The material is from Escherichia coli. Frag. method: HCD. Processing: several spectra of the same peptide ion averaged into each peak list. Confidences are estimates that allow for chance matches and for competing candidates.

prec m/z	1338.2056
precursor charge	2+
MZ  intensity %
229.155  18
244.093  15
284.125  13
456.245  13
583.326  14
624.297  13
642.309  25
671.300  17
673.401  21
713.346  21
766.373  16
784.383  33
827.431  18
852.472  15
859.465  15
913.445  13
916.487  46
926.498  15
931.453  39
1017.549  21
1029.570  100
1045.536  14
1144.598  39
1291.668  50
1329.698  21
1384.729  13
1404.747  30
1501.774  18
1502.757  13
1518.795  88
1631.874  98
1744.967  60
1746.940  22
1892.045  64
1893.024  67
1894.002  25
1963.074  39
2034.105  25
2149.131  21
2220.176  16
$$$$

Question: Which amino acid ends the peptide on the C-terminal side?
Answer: The residue is lysine (K).

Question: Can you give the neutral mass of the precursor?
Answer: Evaluating 2 × (m/z − 1.00728) gives 2674.397 Da.

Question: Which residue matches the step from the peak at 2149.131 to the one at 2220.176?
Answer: Measured gap 71.045 versus residue mass 71.037: a match to alanine (A).

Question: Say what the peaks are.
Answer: 244.093 int GGE, 456.245 b5, 624.297 b7-H2O, 642.309 b7, 673.401 y5, 713.346 b8, 766.373 b9-H2O, 784.383 b9, 859.465 y7, 913.445 b10-H2O, 916.487 y8, 931.453 b10, 1017.549 y18²⁺, 1029.570 y9, 1144.598 y10, 1291.668 y11, 1329.698 precursor-NH3²⁺, 1404.747 y12, 1501.774 y13-NH3, 1502.757 y13-NH3 isotope, 1518.795 y13, 1631.874 y14, 1744.967 y15, 1892.045 y16, 1893.024 y16 isotope, 1894.002 y16 2nd isotope, 1963.074 y17, 2034.105 y18, 2149.131 y19, 2220.176 y20

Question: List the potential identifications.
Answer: LGGEVADAAFIINLFDLGGEQRLEK - confident, 99%

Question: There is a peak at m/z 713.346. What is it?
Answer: At m/z 713.346: b8, corresponding to the first 8 residues (LGGEVADA), charge 1+.

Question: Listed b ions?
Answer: b5, b7, b8, b9 and b10.

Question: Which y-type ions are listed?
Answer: y5, y7, y8, y9, y10, y11, y12, y13, y14, y15, y16, y17, y18, y19 and y20.